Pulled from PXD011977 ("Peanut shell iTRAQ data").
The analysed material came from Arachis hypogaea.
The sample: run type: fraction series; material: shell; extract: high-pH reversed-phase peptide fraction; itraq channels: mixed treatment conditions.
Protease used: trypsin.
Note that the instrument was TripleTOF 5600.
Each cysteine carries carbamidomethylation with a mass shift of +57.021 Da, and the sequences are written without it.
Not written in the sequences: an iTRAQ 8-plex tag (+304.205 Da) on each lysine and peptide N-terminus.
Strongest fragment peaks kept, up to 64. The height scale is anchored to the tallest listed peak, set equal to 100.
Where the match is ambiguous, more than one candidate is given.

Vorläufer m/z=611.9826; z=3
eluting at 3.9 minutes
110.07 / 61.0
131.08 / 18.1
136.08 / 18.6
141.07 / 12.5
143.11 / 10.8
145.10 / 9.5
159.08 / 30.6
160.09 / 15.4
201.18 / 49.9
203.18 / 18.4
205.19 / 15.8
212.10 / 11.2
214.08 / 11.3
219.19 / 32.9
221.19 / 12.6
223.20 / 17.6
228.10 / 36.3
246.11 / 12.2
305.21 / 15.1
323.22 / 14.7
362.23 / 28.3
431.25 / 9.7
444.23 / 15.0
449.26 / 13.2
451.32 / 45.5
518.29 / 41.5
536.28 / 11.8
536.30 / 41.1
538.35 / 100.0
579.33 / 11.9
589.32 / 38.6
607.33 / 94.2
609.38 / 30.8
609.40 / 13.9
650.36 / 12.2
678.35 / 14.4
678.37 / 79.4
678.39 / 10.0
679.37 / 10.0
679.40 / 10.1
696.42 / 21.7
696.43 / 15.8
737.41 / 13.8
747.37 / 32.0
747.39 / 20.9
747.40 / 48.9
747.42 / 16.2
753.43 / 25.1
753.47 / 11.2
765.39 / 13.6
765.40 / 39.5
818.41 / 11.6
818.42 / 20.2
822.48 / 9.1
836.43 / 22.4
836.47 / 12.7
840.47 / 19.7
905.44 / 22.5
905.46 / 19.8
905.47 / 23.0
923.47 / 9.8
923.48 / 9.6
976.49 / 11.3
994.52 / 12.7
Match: GSSAASASASGSASK 0.99
Mods: only the fixed ones | Cleavages seen: 14 of 14 | Protein match: Protein argonaute (Ahy_A03g016983, A0A445E4X2) | Position in protein: 197-211 | Residues whose order the peaks leave open: none
Matched peaks:
131.08  SA-CO internal
141.07  SA-H2O internal
159.08  SA internal
228.10  SSA-H2O internal
246.11  SSA internal
362.23  b1
431.25  b2-H2O
449.26  b2
451.32  y1
518.29  b3-H2O
536.30  b3
538.35  y2
589.32  b4-H2O
607.33  b4
609.38  y3
678.37  b5
696.42  y4
737.41  a6
747.40  b6-H2O
753.43  y5
765.40  b6
818.42  b7-H2O
836.43  b7
840.47  y6
905.46  b8-H2O
923.47  b8
976.49  b9-H2O